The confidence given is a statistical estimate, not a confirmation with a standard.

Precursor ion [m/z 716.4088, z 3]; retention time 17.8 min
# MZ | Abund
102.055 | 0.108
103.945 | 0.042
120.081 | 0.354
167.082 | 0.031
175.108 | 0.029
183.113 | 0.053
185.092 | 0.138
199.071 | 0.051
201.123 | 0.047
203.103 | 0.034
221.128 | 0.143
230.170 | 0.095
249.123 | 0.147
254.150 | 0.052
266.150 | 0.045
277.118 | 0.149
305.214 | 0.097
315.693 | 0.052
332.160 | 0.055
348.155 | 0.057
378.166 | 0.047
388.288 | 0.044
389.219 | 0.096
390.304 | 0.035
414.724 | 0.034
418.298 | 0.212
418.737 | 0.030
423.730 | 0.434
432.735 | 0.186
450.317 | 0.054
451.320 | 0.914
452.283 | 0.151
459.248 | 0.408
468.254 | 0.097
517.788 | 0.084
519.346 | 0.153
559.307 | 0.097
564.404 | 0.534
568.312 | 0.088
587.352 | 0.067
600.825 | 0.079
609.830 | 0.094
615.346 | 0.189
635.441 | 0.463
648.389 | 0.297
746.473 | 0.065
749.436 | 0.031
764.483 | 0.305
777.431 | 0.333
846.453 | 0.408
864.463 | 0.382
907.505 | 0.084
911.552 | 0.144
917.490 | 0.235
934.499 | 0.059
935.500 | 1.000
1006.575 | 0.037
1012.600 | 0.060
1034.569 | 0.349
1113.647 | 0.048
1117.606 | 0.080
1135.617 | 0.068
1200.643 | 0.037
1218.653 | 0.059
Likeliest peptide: (tmtpro)-ITEESAVTTFEALK(tmtpro)
Posterior probability: 99%
Alternatives: none in contention
Explained intensity: 74%
Bonds covered: 13 of 13
From protein: E3 ubiquitin-protein ligase Rnf220 (Rnf220, Q6PDX6)
Residues: 483-496
Observed mass: 2146.205 Da
Interpreted peaks: b6 (935.500), y1 (451.320), y2 (564.404), y3 (635.441), b5-H2O (846.453), b5 (864.463), imm F (120.081), b7 (1034.569), b4 (777.431), y4 (764.483), b3 (648.389), b6-H2O (917.490), b1 (418.298), b2 (519.346), int(FE) (277.118), int(TF) (249.123), y5 (911.552), int(TF-CO) (221.128), int(TT-H2O) (185.092), imm E (102.055), intact tag (305.214), a6 (907.505), b8-H2O (1117.606), b8 (1135.617), y4-H2O (746.473), y6 (1012.600), b9-H2O (1218.653), int(FEA) (348.155), int(VT-H2O) (183.113), y7 (1113.647), int(VT) (201.123), int(TFE) (378.166), a7 (1006.575), a1 (390.304), int(TT) (203.103), a4 (749.436), int(TT-CO) (175.108)

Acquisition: In terms of species, the sample is from Mus musculus. The study profiles the proteome and phosphoproteome of murine hematopoietic progenitor cells carrying different Csnk1a1 genotypes: wild type, heterozygous floxed, Cre-excised haploinsufficient (modelling del(5q) MDS) and the E98V point mutant. All genotypes were multiplexed with TMTpro 16-plex labelling, and the pooled peptides were high-pH fractionated, with phosphopeptides enriched for the phosphoproteome. Conditions of this sample: material: hematopoietic progenitor cells; extract: total proteome; mixed genotypes: Csnk1a1 wild type, heterozygous floxed, haploinsufficient, E98V mutant; fraction: 28. Digestion enzyme: trypsin. Acquisition: HCD on Orbitrap Exploris 480.